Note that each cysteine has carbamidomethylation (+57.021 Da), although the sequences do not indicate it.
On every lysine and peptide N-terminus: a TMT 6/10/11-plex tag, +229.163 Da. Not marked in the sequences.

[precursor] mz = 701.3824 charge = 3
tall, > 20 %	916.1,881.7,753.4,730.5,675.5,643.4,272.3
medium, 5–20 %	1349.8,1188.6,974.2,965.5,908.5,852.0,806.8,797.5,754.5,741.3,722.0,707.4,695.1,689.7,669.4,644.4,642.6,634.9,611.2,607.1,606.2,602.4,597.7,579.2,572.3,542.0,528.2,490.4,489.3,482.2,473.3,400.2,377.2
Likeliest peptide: TAAVAPPAGQQQPQQQPR
Conf.: confident, 99%
Elemental formula: C87[13C]4H149N28[15N]O28
Backbone bonds with an ion: 10 of 17
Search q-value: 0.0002
Source protein: Uncharacterized protein (PAPYR_1132, A0ABQ8UY32)
Protein's organism: Paratrimastix pyriformis
Measured neutral mass: 2101.125 Da
Order not shown by the fragments: T1-A3, P6-A8, P13-Q14, P17-R18
Ions assigned: {"b_5": 643.4, "y_13++": 730.5, "y_6": 753.4, "b_12++": 675.5, "b_16++": 916.1, "y_2": 272.3, "b_5 isotope": 644.4, "y_3": 400.2, "b_11++": 611.2, "b_15++": 852.0, "y_6 isotope": 754.5, "y_6++": 377.2, "b_4": 572.3, "b_12": 1349.8, "y_4": 528.2, "y_10++": 597.7, "b_8": 908.5, "b_3": 473.3, "b_11-H2O++": 602.4, "b_9": 965.5}

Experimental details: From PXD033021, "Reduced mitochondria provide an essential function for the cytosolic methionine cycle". The sample derives from Paratrimastix pyriformis. The sample: material: cells; tmt channels: differential centrifugation subcellular fractions (LOPIT). Proteins were cut into peptides with trypsin. Instrument: Orbitrap Fusion, CID. Low-resolution MS/MS; allow 0.5 m/z on fragment masses.